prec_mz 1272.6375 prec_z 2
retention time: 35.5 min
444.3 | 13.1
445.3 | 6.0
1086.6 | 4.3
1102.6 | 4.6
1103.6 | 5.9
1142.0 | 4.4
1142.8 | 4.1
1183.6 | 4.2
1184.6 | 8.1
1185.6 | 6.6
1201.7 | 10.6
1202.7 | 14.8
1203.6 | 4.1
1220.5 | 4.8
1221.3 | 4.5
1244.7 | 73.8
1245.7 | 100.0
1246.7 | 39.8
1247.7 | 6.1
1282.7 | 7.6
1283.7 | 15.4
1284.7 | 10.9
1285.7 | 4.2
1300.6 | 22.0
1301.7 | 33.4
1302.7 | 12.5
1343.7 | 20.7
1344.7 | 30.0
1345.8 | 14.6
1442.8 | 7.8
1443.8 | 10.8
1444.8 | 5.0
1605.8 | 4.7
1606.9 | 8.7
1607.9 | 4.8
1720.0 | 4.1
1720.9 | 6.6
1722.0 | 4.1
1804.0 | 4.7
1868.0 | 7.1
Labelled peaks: y4 (444.3), y11 (1244.7), y12 +V (1343.7), y13 +V (1442.8), y14 +Y (1605.8), y15 +N (1720.0), b9 (1102.6), b10 +V (1201.7), b11 +V (1300.6), b10-H2O (1183.6), b10-NH3 (1184.6), b11-H2O (1282.7), b11-NH3 (1283.7), b10-NH3 M+1 (1185.6), b11-NH3 M+1 (1284.7)
Putative peptide: YVTEGQFNYVVPYEIANIPEAK (0.90)
Mods: none | Error: +0.8 ppm | Matched intensity: 38% | Bond coverage: 6 of 21 | Protein: Flavin-dependent thymidylate synthase (thyX, A0ABT5UPC4) | Residues: 96-117 | Observed mass: 2543.260 Da

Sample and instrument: Derived from Eubacterium limosum. Proteins were cut into peptides with trypsin. For these measurements the instrument was Orbitrap Fusion. MS2 resolution: low (0.5 m/z tolerance).